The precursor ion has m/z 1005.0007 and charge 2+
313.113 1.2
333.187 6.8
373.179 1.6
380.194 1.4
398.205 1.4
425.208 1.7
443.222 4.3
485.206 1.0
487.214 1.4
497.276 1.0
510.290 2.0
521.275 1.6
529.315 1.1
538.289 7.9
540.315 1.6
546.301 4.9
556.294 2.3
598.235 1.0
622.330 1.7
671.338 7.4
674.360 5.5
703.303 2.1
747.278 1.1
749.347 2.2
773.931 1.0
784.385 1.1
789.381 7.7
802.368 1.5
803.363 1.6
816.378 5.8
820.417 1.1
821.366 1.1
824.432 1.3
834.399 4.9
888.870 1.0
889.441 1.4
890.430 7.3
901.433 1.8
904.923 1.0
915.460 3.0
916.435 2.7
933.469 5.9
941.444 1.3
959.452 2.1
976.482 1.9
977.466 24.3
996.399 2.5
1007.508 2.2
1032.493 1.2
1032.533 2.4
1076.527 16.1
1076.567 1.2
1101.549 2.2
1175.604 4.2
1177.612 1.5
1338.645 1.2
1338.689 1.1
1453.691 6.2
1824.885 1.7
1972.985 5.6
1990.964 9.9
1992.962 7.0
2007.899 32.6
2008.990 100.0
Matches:
- LANGSIDYVVSTN[Deamidated]QNVASR 95%
Theoretical neutral mass: 2007.9861 Da
Mass error: +0.3 ppm
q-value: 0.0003
Protein: TonB-dependent receptor (CCNA_02910, A0A0H3CBS1)
Location: 787-805
Species: Caulobacter vibrioides
Peak annotations: prec 2008.990 | y(9) 977.466 | y(10) 1076.527 | b(6)-H2O 538.289 | y(7) 789.381 | b(7) 671.338 | y(8) 890.430 | y(3) 333.187 | y(13) 1453.691 | b(9) 933.469 | b(8)-H2O 816.378 | y(6) 674.360 | y(5) 546.301 | b(8) 834.399 | b(5) 443.222 | y(11) 1175.604 | b(9)-H2O 915.460 | b(9)-NH3 916.435 | b(10) 1032.533 | b(11)-H2O 1101.549 | y(9)-H2O 959.452 | y(17) 1824.885 | b(5)-H2O 425.208 | y(12) 1338.645

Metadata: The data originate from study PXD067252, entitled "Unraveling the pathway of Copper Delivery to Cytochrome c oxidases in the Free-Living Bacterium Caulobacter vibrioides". The biological material was derived from Caulobacter vibrioides NA1000. Conditions of this sample: strain: NA1000; material: whole cells. Proteolysis: trypsin. Analysis was carried out on timsTOF Pro.